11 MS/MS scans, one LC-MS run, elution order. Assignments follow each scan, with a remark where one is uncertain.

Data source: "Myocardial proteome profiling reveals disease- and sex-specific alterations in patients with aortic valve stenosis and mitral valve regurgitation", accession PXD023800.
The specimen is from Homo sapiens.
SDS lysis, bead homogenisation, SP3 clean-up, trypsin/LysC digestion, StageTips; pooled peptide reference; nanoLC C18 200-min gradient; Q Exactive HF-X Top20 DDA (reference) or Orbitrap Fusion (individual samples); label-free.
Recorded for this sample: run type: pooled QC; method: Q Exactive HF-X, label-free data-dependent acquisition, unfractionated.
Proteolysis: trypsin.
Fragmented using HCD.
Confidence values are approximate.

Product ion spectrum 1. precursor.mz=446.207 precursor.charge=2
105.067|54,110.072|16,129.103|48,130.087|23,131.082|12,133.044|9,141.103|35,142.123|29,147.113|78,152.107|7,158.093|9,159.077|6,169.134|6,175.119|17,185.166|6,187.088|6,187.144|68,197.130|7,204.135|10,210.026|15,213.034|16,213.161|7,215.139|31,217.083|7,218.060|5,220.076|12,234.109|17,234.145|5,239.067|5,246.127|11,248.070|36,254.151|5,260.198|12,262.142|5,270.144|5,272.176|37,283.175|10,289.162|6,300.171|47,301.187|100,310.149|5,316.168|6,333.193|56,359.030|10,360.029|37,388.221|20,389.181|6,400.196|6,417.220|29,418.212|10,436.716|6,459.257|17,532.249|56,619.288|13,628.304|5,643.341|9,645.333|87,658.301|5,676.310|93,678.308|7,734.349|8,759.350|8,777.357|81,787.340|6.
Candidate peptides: not identified
Seems to contain ions of: ITGC[Carbamidomethyl]ASPGK, charge 2, m/z 445.72; its peaks: y1 147.113, y2 204.135, b2 215.139, y3 301.187, y4 388.221, y5 459.257, y6 619.288, y7 676.310, y8 777.357

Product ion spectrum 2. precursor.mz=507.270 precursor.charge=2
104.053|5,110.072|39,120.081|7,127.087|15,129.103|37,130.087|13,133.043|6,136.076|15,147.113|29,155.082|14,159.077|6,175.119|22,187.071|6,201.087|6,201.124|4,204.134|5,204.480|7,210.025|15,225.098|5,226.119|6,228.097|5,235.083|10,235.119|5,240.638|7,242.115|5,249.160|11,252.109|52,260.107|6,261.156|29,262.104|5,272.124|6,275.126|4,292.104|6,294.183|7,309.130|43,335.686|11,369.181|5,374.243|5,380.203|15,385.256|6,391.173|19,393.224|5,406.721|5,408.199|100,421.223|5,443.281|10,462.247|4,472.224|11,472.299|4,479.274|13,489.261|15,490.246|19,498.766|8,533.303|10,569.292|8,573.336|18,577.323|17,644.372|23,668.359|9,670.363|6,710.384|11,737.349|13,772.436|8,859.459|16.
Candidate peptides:
1. GPSQATSPIR, probability 0.75
Annotated peaks: {"a2": 127.087, "b2": 155.082, "y1": 175.119, "b3": 242.115, "y3": 385.256, "y8-H2O^2": 421.223, "precursor-NH3^2": 498.766, "y5": 573.336, "y6": 644.372, "y7": 772.436, "y8": 859.459}

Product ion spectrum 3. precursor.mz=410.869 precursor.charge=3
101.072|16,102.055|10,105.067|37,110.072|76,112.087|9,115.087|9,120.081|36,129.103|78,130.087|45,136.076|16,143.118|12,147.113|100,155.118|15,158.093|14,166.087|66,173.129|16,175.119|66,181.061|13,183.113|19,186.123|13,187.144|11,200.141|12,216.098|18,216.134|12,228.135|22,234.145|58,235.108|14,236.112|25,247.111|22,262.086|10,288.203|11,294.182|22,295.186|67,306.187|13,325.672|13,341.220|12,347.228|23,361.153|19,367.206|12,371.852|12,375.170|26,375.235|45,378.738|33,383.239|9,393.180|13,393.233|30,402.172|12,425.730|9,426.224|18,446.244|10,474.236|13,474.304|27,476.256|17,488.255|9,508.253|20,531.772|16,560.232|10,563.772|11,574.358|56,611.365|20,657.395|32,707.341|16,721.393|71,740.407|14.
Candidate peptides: no reliable match
Seems to contain ions of: VM[Oxidation]NLISK, charge 2, m/z 410.73; its peaks: y1 147.113, y2 234.145, b2 247.111, y3 347.228, b3 361.153, b4 474.236, y5 574.358, y6 721.393

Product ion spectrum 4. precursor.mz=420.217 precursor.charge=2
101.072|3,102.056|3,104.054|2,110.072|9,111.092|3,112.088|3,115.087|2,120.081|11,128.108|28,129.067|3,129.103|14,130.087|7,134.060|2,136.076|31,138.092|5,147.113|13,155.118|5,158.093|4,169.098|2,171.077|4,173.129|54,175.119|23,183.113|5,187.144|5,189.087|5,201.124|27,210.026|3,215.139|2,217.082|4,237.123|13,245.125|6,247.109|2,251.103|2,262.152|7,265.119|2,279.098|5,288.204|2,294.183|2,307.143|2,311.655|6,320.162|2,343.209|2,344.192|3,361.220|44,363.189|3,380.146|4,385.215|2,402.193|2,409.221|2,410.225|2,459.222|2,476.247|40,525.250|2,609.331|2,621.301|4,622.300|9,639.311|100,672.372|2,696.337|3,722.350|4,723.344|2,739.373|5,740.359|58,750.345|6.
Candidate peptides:
1. VTYDVSR, probability 0.95
Matched intensity: 70% | Bonds covered: 6 of 6 | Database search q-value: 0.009 | Organism: Homo sapiens
Annotated peaks: {"R-NH3 immonium": 112.088, "Y immonium": 136.076, "y1-NH3": 158.093, "a2": 173.129, "y1": 175.119, "b2-H2O": 183.113, "b2": 201.124, "internal TY-CO": 237.123, "y2-NH3": 245.125, "internal TY-H2O": 247.109, "internal YD-CO": 251.103, "y2": 262.152, "internal TY": 265.119, "internal YD": 279.098, "y5^2": 320.162, "y3-H2O": 343.209, "y3-NH3": 344.192, "y3": 361.220, "internal TYD": 380.146, "y4-NH3": 459.222, "y4": 476.247, "y5-H2O": 621.301, "y5": 639.311, "y6-H2O": 722.350, "y6": 740.359}

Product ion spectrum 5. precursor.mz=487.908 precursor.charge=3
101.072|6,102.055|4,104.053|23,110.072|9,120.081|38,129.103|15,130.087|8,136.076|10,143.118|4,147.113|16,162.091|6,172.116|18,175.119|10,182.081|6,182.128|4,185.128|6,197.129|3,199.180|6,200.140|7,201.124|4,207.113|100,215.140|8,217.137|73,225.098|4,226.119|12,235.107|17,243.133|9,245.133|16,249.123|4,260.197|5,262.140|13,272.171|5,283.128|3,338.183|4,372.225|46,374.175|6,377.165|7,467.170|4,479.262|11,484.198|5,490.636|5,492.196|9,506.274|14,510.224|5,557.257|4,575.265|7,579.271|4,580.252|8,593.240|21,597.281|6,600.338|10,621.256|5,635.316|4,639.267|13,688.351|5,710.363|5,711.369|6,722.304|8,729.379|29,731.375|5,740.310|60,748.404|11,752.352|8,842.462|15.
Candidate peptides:
1. QSHMLLIEDM[Oxidation]TK, probability 0.99
Matched intensity: 19% | Bonds covered: 6 of 11 | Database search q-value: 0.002 | Organism: Homo sapiens
Annotated peaks: {"a1": 101.072, "E immonium": 102.055, "M immonium": 104.053, "H immonium": 110.072, "y1-H2O": 129.103, "y1-NH3": 130.087, "y1": 147.113, "b4-NH3": 467.170, "b4": 484.198, "y4": 510.224, "y5-CH4SO": 575.265, "b5-H2O": 579.271, "b5-NH3": 580.252, "b5": 597.281, "y5-H2O": 621.256, "y5": 639.267, "y6-CH4SO": 688.351, "b6": 710.363, "y6": 752.352}
Probably co-isolated: MLEIDPQK, charge 2, m/z 487.26; its peaks: b2 245.133, y3 372.225, b3 374.175, y5 600.338, y6 729.379, y7 842.462

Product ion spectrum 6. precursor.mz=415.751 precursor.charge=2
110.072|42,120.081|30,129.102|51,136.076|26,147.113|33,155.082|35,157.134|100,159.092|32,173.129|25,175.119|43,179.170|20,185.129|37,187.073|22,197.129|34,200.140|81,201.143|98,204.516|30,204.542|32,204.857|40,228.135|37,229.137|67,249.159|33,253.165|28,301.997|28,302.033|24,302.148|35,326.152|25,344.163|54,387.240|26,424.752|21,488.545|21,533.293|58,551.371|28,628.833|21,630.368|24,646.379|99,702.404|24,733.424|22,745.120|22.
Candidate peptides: no reliable match

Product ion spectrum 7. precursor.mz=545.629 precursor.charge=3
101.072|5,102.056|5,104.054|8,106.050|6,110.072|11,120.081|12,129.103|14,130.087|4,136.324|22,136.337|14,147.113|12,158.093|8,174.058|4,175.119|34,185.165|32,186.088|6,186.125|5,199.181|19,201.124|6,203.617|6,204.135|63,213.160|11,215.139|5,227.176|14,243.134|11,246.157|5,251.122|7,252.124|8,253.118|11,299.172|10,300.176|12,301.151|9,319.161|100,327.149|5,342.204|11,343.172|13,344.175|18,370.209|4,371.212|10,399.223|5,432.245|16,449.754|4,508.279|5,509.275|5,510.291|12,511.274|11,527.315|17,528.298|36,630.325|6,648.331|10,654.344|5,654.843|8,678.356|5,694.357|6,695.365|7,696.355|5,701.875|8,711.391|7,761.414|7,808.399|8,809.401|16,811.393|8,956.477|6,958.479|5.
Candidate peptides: none found

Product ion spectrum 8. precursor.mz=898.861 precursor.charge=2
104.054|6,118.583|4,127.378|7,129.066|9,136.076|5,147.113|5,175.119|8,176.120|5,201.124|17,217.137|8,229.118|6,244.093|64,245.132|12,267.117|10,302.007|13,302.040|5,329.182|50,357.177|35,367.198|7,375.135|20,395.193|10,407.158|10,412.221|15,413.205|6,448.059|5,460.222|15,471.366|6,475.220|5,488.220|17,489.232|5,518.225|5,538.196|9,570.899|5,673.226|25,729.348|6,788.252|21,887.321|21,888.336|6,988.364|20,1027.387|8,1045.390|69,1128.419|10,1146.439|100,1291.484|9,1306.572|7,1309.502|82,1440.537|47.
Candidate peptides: no confident match

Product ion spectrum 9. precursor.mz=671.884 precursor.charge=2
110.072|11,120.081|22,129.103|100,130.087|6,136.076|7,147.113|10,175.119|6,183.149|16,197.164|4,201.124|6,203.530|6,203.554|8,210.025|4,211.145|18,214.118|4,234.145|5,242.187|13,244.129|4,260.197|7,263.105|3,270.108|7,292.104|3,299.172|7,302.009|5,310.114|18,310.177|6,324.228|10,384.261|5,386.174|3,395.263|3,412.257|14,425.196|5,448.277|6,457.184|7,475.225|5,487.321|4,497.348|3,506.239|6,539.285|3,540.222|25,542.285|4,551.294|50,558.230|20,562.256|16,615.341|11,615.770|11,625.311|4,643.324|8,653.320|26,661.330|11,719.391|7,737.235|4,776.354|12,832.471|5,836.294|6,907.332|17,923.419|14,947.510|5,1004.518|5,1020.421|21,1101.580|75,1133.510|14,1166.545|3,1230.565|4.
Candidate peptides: no confident match

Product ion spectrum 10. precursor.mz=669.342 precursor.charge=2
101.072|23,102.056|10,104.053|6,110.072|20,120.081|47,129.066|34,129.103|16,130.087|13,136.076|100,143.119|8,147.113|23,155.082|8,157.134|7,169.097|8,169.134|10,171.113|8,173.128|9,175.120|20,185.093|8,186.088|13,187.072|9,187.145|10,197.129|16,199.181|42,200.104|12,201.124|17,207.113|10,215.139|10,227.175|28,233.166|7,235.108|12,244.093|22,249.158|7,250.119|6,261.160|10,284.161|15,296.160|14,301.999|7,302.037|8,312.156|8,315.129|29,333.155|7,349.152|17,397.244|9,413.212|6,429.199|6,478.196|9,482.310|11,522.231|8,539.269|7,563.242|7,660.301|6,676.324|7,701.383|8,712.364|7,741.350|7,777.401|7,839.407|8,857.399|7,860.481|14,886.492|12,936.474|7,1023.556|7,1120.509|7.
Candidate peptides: no confident match

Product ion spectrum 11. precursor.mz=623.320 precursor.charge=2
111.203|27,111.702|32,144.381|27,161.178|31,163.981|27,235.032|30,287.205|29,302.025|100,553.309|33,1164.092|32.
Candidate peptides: none found